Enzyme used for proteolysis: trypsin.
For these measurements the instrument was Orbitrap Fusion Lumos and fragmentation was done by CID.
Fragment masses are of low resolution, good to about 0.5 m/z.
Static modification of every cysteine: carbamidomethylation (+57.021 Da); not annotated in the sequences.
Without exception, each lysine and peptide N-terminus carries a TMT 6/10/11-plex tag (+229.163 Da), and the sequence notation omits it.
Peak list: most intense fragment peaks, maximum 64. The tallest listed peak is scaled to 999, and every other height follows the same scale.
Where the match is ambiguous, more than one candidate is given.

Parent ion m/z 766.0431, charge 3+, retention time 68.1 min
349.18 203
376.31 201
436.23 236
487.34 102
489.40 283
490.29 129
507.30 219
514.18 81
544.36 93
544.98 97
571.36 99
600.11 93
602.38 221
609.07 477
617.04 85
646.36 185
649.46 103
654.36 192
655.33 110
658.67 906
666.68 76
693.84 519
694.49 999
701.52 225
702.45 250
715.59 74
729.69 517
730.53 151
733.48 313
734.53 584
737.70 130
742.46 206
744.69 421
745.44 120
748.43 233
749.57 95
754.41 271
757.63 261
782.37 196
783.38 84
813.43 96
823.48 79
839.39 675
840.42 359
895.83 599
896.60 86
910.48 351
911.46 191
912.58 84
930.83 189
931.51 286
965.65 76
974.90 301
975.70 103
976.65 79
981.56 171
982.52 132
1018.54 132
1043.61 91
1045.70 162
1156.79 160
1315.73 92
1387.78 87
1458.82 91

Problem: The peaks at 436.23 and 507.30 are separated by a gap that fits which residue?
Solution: A residue mass of 71.04, that of alanine (A), matches the observed gap of 71.07.

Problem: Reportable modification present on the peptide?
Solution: Yes (oxidation on M15).

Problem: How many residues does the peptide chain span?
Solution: Length: 20 residues.

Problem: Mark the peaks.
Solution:
mz,ion
349.18,y3
436.23,y4
507.30,y5
654.36,y6
782.37,y7
839.39,y8
910.48,y9
981.56,y10
646.36,b4
733.48,b5
609.07,b9(2+)
1315.73,b10
658.67,b10(2+)
693.84,b11(2+)
729.69,b12(2+)
895.83,b15(2+)
974.90,b17(2+)
715.59,b5-18
649.46,b10-18(2+)
965.65,b17-18(2+)
783.38,y7 isotope
840.42,y8 isotope
911.46,y9 isotope
982.52,y10 isotope

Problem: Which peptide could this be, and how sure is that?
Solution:
1) AMTLSPQEEVAAGQM[+15.9949]ASSSR (prob. 99%)